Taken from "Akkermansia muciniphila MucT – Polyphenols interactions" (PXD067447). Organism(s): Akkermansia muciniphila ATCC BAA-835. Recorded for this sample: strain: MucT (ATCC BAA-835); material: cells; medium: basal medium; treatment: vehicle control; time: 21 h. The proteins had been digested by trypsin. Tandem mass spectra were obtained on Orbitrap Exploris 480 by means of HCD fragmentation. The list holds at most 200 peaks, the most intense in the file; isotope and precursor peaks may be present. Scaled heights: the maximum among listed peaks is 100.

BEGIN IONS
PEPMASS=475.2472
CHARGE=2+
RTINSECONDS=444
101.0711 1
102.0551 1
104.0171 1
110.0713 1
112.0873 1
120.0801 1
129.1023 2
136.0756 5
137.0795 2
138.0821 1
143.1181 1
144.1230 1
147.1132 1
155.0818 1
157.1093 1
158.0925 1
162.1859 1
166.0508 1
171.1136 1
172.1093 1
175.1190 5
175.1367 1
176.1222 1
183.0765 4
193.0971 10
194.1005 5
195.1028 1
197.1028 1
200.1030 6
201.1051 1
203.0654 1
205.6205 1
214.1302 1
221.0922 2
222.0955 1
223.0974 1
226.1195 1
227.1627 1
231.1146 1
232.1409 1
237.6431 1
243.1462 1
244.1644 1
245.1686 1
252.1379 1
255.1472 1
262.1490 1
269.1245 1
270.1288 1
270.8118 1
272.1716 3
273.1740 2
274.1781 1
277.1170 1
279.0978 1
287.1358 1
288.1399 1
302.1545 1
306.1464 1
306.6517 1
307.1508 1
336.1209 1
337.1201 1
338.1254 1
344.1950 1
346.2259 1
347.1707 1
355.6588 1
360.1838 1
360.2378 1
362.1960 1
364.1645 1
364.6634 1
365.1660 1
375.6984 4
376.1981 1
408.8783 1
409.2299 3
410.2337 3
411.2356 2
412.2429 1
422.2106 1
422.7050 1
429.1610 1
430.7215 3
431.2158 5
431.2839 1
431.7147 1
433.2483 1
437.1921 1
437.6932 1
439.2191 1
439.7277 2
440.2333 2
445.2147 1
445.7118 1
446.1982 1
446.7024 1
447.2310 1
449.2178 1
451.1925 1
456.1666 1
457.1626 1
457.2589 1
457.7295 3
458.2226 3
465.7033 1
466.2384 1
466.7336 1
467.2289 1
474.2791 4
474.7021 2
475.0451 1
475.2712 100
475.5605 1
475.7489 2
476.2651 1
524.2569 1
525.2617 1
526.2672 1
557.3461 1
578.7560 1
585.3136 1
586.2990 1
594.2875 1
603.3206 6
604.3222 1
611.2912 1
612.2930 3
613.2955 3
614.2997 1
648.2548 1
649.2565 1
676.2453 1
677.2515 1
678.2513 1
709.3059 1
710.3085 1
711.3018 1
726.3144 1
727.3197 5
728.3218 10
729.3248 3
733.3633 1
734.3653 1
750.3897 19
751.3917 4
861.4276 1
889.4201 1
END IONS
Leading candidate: AQFENKGR [99%]
Modified residues: none
Molecular formula: C40H64N14O13
Calculated monoisotopic mass: 948.4777 Da
Cleavages seen: 7 of 7
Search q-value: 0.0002
Protein match: Phosphoribosylaminoimidazole-succinocarboxamide synthase (purC, B2UP00)
Location: 38-45
Organism: Akkermansia muciniphila
Measured neutral mass: 948.480 Da
Residues whose order the peaks leave open: none
Peak assignments:
y1+: 175.12
y2+: 232.14
y3+: 360.24
y4++: 237.64
y5+: 603.32
y6+: 750.39
y6++: 375.70
y7++: 439.73
b2+: 200.10
b3+: 347.17
y1-H2O+: 157.11
y1-NH3+: 158.09
y2-H2O+: 214.13
y5-H2O+: 585.31
y5-NH3+: 586.30
y6-NH3+: 733.36
y7-NH3+: 861.43
y7-H2O++: 430.72
y7-NH3++: 431.22
b2-NH3+: 183.08
a2+: 172.11
p-H2O++: 466.24
p-NH3++: 466.73
NK internal: 243.15
FE internal: 277.12
imm Q: 101.07
imm E: 102.06
imm R-NH3: 112.09
imm F: 120.08
y1+ 13C: 176.12
b2+ 13C: 201.11
y6++ 13C: 376.20
y7-NH3++ 13C: 431.71
y7++ 13C: 440.23
y5+ 13C: 604.32
y6-NH3+ 13C: 734.37
y6+ 13C: 751.39
Looks chimeric with: GYDSDHPR [z=2] - b2+ 221.09, y2+ 272.17, b3+ 336.12, y3+ 409.23, y4+ 524.26, y5+ 611.29, y6+ 726.31